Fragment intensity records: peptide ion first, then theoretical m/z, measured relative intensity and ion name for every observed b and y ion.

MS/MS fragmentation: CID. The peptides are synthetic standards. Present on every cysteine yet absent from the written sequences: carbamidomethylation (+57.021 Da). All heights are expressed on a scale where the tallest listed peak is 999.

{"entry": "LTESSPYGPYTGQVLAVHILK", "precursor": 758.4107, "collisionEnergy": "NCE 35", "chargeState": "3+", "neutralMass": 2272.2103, "mass": [431.214, 510.340, 518.246, 609.408, 615.298, 680.445, 719.924, 748.435, 793.529, 829.967, 878.493, 892.598, 922.009, 965.525, 1007.518, 1030.047, 1080.570], "height": [10, 20, 40, 40, 20, 20, 30, 40, 30, 40, 999, 10, 200, 270, 10, 340, 20], "annotation": ["b4+", "y4+", "b5+", "y5+", "b6+", "y6+", "y13++", "y14++", "y7+", "y15++", "y16++", "y8+", "y17++", "y18++", "b19++", "y19++", "y20++"]}

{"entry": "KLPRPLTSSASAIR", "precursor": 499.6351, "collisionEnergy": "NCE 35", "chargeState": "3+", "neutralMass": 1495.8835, "mass": [175.119, 242.186, 339.239, 359.240, 446.272, 447.282, 490.798, 517.309, 526.317, 569.833, 604.341, 605.351, 628.359, 661.893, 684.902, 691.373], "height": [10, 30, 10, 10, 40, 20, 40, 30, 10, 10, 20, 10, 999, 10, 529, 30], "annotation": ["y1+", "b2+", "b3+", "y3+", "y4+", "b8++", "b9++", "y5+", "b10++", "b11++", "y6+", "b12++", "y12++", "b13++", "y13++", "y7+"]}

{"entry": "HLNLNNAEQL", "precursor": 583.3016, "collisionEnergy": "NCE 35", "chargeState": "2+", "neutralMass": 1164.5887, "mass": [251.150, 260.160, 353.685, 365.193, 389.203, 453.725, 460.240, 478.277, 517.754, 574.283, 592.320, 688.326, 706.363, 777.400, 801.410, 906.443, 1034.501], "height": [20, 180, 30, 20, 230, 470, 140, 80, 999, 549, 80, 40, 120, 330, 20, 470, 60], "annotation": ["b2+", "y2+", "b6++", "b3+", "y3+", "b8++", "y4+", "b4+", "b9++", "y5+", "b5+", "y6+", "b6+", "b7+", "y7+", "b8+", "b9+"]}

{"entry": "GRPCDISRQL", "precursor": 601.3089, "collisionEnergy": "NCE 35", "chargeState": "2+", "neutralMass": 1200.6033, "mass": [214.130, 260.160, 366.206, 416.262, 471.213, 494.748, 503.294, 535.762, 572.798, 586.240, 616.378, 699.324, 731.405, 786.356, 988.488], "height": [145, 54, 36, 54, 363, 363, 182, 363, 145, 999, 908, 182, 36, 73, 527], "annotation": ["b2+", "y2+", "y6++", "y3+", "b4+", "y8++", "y4+", "b9++", "y9++", "b5+", "y5+", "b6+", "y6+", "b7+", "y8+"]}

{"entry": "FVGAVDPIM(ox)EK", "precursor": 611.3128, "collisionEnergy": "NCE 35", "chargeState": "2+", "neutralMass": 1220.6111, "mass": [247.144, 276.155, 304.166, 375.203, 423.191, 424.215, 474.271, 488.244, 589.298, 633.328, 748.355, 799.435, 847.423, 918.460, 946.470, 975.482, 1075.513], "height": [230, 30, 120, 240, 40, 50, 280, 100, 160, 380, 779, 30, 569, 70, 20, 999, 20], "annotation": ["b2+", "y2+", "b3+", "b4+", "y3+", "y7++", "b5+", "y9++", "b6+", "y5+", "y6+", "b8+", "y7+", "y8+", "b9+", "y9+", "b10+"]}

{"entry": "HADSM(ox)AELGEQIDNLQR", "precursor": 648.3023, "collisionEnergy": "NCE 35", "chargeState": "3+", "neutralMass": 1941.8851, "mass": [303.178, 315.121, 324.130, 379.711, 411.162, 416.262, 436.184, 443.741, 464.695, 508.262, 529.216, 530.305, 536.773, 558.198, 593.315, 629.235, 657.836, 707.301, 758.277, 764.323, 810.388, 820.865, 867.902, 871.361, 884.894, 886.474, 928.383, 1015.517, 1057.426, 1072.538, 1185.622, 1298.568], "height": [370, 100, 10, 160, 30, 250, 190, 110, 230, 40, 509, 819, 100, 100, 559, 280, 10, 250, 979, 270, 30, 999, 40, 500, 899, 410, 170, 40, 160, 100, 140, 10], "annotation": ["y2+", "b6++", "b3+", "y6++", "b4+", "y3+", "b8++", "y7++", "b9++", "y8++", "b10++", "y4+", "y9++", "b5+", "y10++", "b6+", "y11++", "b13++", "b7+", "b14++", "y14++", "b15++", "y15++", "b8+", "b16++", "y7+", "b9+", "y8+", "b10+", "y9+", "y10+", "b12+"]}

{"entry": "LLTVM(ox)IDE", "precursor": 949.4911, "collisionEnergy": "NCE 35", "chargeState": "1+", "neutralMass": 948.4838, "mass": [328.223, 376.171, 427.292, 523.207, 574.327, 622.275, 687.411, 723.323, 802.438, 836.407], "height": [30, 190, 20, 559, 430, 220, 809, 370, 999, 170], "annotation": ["b3+", "y3+", "b4+", "y4+", "b5+", "y5+", "b6+", "y6+", "b7+", "y7+"]}

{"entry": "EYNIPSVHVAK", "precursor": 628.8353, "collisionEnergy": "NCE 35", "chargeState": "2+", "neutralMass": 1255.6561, "mass": [293.113, 407.156, 454.277, 482.782, 520.240, 564.314, 640.378, 737.430, 850.515, 964.557, 1039.521, 1110.558], "height": [20, 150, 30, 20, 120, 20, 20, 999, 50, 60, 20, 10], "annotation": ["b2+", "b3+", "y4+", "y9++", "b4+", "y10++", "y6+", "y7+", "y8+", "y9+", "b9+", "b10+"]}

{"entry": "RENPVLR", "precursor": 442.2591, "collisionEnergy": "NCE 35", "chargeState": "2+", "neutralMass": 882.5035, "mass": [175.119, 249.127, 286.151, 298.661, 355.203, 364.208, 387.271, 400.194, 484.324, 596.315, 598.367, 709.399, 727.410], "height": [861, 69, 138, 69, 34, 172, 34, 517, 413, 861, 620, 999, 379], "annotation": ["y1+", "b4++", "b2+", "b5++", "b6++", "y6++", "y3+", "b3+", "y4+", "b5+", "y5+", "b6+", "y6+"]}

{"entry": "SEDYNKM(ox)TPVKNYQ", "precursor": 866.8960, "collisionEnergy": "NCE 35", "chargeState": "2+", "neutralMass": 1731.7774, "mass": [310.140, 332.109, 424.183, 495.172, 552.278, 562.792, 591.261, 609.215, 619.814, 655.308, 701.345, 712.330, 737.310, 748.399, 758.859, 793.861, 823.380, 849.446, 884.345, 985.393, 996.482, 1124.577, 1181.514, 1238.620, 1309.609], "height": [120, 120, 120, 40, 480, 40, 120, 120, 120, 80, 879, 400, 120, 879, 879, 799, 120, 999, 160, 440, 200, 160, 360, 80, 280], "annotation": ["y2+", "b3+", "y3+", "b4+", "y4+", "y9++", "b10++", "b5+", "y10++", "b11++", "y11++", "b12++", "b6+", "y6+", "y12++", "b13++", "y13++", "y7+", "b7+", "b8+", "y8+", "y9+", "b10+", "y10+", "b11+"]}